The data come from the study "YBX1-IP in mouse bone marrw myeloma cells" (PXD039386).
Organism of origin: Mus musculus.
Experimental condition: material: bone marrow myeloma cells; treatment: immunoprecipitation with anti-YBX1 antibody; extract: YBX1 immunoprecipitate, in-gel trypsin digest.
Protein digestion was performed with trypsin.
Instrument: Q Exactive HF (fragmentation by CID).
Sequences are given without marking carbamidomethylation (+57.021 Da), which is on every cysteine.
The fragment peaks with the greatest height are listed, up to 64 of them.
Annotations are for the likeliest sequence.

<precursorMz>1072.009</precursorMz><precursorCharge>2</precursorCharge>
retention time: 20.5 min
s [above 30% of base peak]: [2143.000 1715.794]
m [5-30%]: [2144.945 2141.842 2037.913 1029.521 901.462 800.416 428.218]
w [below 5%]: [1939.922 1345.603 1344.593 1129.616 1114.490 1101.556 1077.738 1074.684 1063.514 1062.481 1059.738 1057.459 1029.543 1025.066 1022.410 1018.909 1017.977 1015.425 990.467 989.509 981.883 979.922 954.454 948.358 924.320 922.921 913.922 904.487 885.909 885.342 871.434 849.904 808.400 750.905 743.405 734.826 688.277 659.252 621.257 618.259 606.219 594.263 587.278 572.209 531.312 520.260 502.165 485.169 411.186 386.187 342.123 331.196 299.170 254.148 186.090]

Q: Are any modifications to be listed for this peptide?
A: No, none to report.

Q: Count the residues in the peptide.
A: 20 residues in total.

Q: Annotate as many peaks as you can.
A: {"331.196": "y3 +SPK", "531.312": "y5 +SL", "743.405": "y7 +PD", "800.416": "y8 +G", "901.462": "y9 +T", "1029.521": "y10 +Q", "1715.794": "y16", "922.921": "y17++ +E", "186.090": "b2 +AN", "299.170": "b3 +I", "428.218": "b4 +E", "1015.425": "b9", "1114.490": "b10 +V", "913.922": "y17-H2O++", "1939.922": "y18-H2O", "411.186": "b4-NH3", "2143.000": "prec", "502.165": "int. EPCD"}

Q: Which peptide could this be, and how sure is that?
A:
* ANIEPCDSQVQTGPDSLSPK	0.99

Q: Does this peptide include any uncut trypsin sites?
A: No missed cleavages.

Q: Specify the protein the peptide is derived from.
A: RIKEN cDNA 2900026A02 gene (2900026A02Rik, A0A1B0GR85), residues 863 to 882.

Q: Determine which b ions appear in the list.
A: b2, b3, b4, b9 and b10.